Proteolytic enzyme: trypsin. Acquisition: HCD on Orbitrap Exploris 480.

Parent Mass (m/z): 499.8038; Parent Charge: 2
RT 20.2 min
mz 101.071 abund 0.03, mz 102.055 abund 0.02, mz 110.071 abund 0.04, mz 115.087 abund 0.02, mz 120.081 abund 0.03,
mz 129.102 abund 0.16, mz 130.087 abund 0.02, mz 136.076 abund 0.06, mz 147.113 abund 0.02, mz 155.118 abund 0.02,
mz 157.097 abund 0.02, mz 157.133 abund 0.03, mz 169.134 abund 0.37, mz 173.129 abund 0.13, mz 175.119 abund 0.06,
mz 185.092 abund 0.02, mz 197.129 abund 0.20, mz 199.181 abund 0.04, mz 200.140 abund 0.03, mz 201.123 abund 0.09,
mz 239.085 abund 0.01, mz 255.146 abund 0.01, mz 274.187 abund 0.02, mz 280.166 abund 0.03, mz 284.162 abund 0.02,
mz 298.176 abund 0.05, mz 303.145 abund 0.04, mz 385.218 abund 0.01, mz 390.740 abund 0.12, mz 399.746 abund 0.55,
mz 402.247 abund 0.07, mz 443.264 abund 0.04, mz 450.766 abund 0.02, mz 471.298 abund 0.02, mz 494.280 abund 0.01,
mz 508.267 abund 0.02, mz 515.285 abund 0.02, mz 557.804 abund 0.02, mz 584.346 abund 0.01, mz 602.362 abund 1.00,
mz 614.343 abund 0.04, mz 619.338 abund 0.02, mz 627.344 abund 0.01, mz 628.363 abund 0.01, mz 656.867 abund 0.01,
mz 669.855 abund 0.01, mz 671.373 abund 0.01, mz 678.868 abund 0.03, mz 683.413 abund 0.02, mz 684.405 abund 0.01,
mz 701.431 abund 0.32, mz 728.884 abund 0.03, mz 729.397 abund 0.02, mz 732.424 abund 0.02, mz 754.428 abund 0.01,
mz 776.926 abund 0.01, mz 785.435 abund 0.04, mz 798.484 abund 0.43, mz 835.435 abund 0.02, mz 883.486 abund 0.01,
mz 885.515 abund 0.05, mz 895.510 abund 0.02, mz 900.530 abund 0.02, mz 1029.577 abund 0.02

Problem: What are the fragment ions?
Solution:
175.12,y1 +R
274.19,y2 +V
402.25,y3 +Q
602.36,y5 +TV
701.43,y6 +V
798.48,y7 +P
399.75,y7^2
885.52,y8 +S
443.26,y8^2
201.12,b2 +LS
298.18,b3 +P
385.22,y3-NH3
584.35,y5-H2O
684.41,y6-NH3
390.74,y7-H2O^2
280.17,b3-H2O
173.13,a2
157.10,internal-SP-CO
169.13,internal-PV-CO
185.09,internal-SP
197.13,internal-PV
284.16,internal-SPV
101.07,imm. Q

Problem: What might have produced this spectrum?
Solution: LSPVTVQVR
Chance of being right: 0.99

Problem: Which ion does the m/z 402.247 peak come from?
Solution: You are looking at y3 at m/z 402.247, which corresponds to the last 3 residues (QVR), charge 1+.

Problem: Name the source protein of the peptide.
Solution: Polysaccharide deacetylase (Amuc_1616, B2ULZ2), residues 448 to 456.

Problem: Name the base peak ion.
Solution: It is y5 at m/z 602.362: the last 5 residues (TVQVR), charge 1+.

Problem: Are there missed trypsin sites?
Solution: Missed sites: 0.